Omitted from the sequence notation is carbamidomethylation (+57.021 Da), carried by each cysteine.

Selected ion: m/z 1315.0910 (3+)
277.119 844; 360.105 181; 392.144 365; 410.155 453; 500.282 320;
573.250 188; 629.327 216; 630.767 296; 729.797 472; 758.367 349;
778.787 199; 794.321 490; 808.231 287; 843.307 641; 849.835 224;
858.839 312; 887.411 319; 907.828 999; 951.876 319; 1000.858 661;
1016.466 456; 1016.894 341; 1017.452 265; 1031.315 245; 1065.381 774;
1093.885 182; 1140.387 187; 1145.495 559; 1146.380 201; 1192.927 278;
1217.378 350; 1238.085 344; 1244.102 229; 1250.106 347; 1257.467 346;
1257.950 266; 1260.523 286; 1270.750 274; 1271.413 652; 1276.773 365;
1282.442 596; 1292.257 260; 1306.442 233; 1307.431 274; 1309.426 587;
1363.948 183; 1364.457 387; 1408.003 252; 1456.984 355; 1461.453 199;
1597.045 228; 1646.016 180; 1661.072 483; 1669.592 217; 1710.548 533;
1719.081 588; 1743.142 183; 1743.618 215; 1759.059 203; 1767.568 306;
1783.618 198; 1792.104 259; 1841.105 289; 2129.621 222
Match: KKQDEEEEEDS[+79.9663]EEEGEEGS[+79.9663]EEDGEDM[+15.9949]DEDFED, confident, 99%
Formula: C146H213N35O87P2S | Calculated monoisotopic mass: 3942.2515 Da | Precursor mass error: -0.1 ppm | Explained intensity: 68% | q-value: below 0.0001 | Observed mass: 3942.251 Da
What each peak is: int(FE) (277.12), int(DED) (360.11), y3-H2O (392.14), y3 (410.16), b4 (500.28), b9^2 (573.25), b5 (629.33), b10^2 (630.77), b12-H3PO4^2 (729.80), b6 (758.37), b12^2 (778.79), b13-H3PO4^2 (794.32), b13^2 (843.31), b14-H3PO4^2 (858.84), b7 (887.41), b14^2 (907.83), b16-H3PO4^2 (951.88), b16^2 (1000.86), b8 (1016.47), y8 (1031.32), b17^2 (1065.38), b18^2 (1093.89), b9 (1145.50), b20-H3PO4^2 (1192.93), y10 (1217.38), b10 (1260.52), prec-H3PO4^3 (1282.44), b21^2 (1306.44), prec-NH3^3 (1309.43), b22^2 (1363.95), b22^2 M+1 (1364.46), b24-H3PO4^2 (1408.00), b24^2 (1456.98), y12 (1461.45), b28-H3PO4^2 (1661.07), b29-NH3^2 (1759.06), b29^2 (1767.57), b30-H3PO4^2 (1792.10), b30^2 (1841.11), y18 (2129.62)

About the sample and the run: Sample from Arabidopsis thaliana. Sample conditions: strain: Col-0; genotype: wild type; material: root; treatment: abscisic acid (ABA); dose: 50 µM; time: 0 min; extract: phosphopeptide enrichment (HAMMOC). Digestion: trypsin. Tandem mass spectra were obtained on Q Exactive by means of HCD fragmentation.